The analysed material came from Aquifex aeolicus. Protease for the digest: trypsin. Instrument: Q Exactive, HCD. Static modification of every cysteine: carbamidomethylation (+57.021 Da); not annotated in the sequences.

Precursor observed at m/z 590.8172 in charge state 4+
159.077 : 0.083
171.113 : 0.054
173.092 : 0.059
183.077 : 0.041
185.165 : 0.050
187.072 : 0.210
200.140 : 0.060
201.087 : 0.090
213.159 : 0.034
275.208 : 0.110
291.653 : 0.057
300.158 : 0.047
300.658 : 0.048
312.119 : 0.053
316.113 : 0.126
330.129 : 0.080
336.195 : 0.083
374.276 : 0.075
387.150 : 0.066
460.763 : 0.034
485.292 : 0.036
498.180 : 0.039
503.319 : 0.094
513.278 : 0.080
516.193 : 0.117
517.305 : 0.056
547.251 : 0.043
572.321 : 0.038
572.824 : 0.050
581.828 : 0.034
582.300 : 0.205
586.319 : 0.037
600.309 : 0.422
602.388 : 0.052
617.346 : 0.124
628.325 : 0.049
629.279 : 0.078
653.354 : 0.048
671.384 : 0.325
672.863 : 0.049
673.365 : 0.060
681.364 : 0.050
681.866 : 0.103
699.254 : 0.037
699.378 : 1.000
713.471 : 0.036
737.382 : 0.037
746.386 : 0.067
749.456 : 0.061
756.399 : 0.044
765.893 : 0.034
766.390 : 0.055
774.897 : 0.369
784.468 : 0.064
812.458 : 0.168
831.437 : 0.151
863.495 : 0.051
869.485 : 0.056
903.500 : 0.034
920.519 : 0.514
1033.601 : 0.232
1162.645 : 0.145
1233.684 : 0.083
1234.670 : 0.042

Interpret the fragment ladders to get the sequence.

The precursor at m/z 590.8172, charge 4+, has a neutral mass of 2359.240 Da.

The y ions, taken from the C-terminus, build up from water plus a proton (19.018):
y2 275.208: +256.190 = a gap consistent with K + K
y3 374.276: +99.068 = V
y4 503.319: +129.043 = E
y5 602.388: +99.069 = V
y6 749.456: +147.068 = F
y7 863.495: +114.039 = N
y8 920.519: +57.024 = G
y9 1033.601: +113.082 = L/I
y10 1162.645: +129.044 = E
y11 1233.684: +71.039 = A
MH+ - last y ion: 1126.56 = a stretch of undetermined residues

b series | from N-terminus | start H+ (1.007):
b ion 513.278: +512.271 = a stretch of undetermined residues
b ion 600.309: +87.031 = S
b ion 699.378: +99.069 = V
b ion 812.458: +113.080 = L/I
b ion 869.485: +57.027 = G

Across the two ladders, b 869.485 to the complement of y 1233.684: 258.09 = a gap consistent with E + E

Together the steps give [gap 512.271]SVLG[gap 258.09]AELGNFVEV[gap 256.190], with each open stretch written as its mass. Each L may be isoleucine.

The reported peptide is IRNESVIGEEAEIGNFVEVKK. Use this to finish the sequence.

IRNE accounts for the 512.271 gap (calc. 512.271).
EE accounts for the 258.09 gap (calc. 258.085).
KK accounts for the 256.190 gap (calc. 256.190).
Peptide mass: 2359.238 Da (calculated).

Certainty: 99%
Peak assignments: int(GE-CO) 159.077, int(IG) 171.113, int(EA-CO) 173.092, int(EA-H2O) 183.077, int(VI-CO) 185.165, int(GE) 187.072, int(EA) 201.087, int(VI) 213.159, y_2 275.208, b_5-H2O++ 291.653, b_5++ 300.658, int(EEA-H2O) 312.119, int(GEE) 316.113, int(EEA) 330.129, y_3 374.276, int(GEEA) 387.150, y_8++ 460.763, y_4 503.319, b_4 513.278, y_9++ 517.305, y_10-H2O++ 572.824, y_10++ 581.828, b_5-H2O 582.300, parent-H2O++++ 586.319, b_5 600.309, y_5 602.388, y_11++ 617.346, a_6 671.384, y_12-H2O++ 672.863, y_12-H2O++ M+1 673.365, b_6-H2O 681.364, y_12++ 681.866, b_6 699.378, y_13-H2O++ 737.382, y_13++ 746.386, y_6 749.456, y_14-H2O++ 765.893, y_14-NH3++ 766.390, y_14++ 774.897, a_7 784.468, b_7 812.458, y_15++ 831.437, y_7 863.495, b_8 869.485, y_8-NH3 903.500, y_8 920.519, y_9 1033.601, y_10 1162.645, y_11 1233.684